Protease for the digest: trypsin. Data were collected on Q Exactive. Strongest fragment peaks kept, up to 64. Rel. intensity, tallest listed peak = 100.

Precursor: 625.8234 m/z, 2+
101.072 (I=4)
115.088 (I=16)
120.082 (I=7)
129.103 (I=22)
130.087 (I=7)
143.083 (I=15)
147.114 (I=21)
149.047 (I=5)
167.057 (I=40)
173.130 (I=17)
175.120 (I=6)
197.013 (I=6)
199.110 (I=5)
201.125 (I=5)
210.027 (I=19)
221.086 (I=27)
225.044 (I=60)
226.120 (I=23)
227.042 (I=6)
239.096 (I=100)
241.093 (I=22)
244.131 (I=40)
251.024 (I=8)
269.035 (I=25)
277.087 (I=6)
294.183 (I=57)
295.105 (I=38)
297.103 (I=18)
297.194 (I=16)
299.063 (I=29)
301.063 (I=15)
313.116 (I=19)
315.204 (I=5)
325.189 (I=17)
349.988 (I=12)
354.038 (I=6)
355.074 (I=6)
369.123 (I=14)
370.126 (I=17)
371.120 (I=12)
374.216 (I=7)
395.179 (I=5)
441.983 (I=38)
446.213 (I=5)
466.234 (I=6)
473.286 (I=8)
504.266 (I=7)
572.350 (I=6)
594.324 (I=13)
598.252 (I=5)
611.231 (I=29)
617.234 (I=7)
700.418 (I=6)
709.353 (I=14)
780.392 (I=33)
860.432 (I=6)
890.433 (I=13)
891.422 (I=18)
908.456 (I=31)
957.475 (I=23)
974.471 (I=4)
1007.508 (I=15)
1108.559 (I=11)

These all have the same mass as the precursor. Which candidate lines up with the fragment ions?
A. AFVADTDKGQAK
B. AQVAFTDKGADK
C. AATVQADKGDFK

Choice C (AATVQADKGDFK). Ion matches (b and y): 1 for A, 1 for B and 13 for C.

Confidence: 99%
Annotated peaks: imm. Q (101.072), a(2) (115.088), imm. F (120.082), y(1)-H2O (129.103), y(1)-NH3 (130.087), b(2) (143.083), y(1) (147.114), b(3)-H2O (226.120), b(3) (244.131), y(2) (294.183), b(4)-H2O (325.189), y(8)-NH3++ (446.213), y(4) (466.234), y(9)++ (504.266), y(5) (594.324), y(6) (709.353), y(7) (780.392), y(8)-H2O (890.433), y(8)-NH3 (891.422), y(8) (908.456), b(10) (957.475), y(9) (1007.508), y(10) (1108.559)